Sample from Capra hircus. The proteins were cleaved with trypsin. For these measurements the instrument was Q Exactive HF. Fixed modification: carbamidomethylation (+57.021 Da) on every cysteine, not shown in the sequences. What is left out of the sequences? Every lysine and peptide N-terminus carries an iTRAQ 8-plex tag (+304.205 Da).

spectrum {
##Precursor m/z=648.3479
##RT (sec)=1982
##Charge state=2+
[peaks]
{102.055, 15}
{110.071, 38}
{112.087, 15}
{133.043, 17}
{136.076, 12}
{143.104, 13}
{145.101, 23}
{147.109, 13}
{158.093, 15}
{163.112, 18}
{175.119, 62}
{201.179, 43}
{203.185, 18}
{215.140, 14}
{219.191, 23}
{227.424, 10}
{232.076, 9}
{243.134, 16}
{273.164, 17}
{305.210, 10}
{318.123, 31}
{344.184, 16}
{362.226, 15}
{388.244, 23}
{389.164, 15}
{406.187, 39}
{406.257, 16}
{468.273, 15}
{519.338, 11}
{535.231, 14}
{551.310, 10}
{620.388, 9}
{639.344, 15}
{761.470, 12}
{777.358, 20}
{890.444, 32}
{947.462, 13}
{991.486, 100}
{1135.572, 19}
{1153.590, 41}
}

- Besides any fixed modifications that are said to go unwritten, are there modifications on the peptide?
  No, none to report.

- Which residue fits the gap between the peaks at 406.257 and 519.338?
  The two peaks differ by 113.081; this matches leucine or isoleucine (L/I), residue mass 113.084.

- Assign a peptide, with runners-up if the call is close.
  TLEIEACR
Reliability: very high, 98%

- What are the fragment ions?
  immonium E 102.055, immonium R-NH3 112.087, immonium C(cam) 133.043, y1-NH3+ 158.093, y1+ 175.119, y2-NH3+ 318.123, y3-NH3+ 389.164, y3+ 406.187, b1+ 406.257, b2+ 519.338, y4+ 535.231, a3+ 620.388, precursor-H2O++ 639.344, b4+ 761.470, y6+ 777.358, y7+ 890.444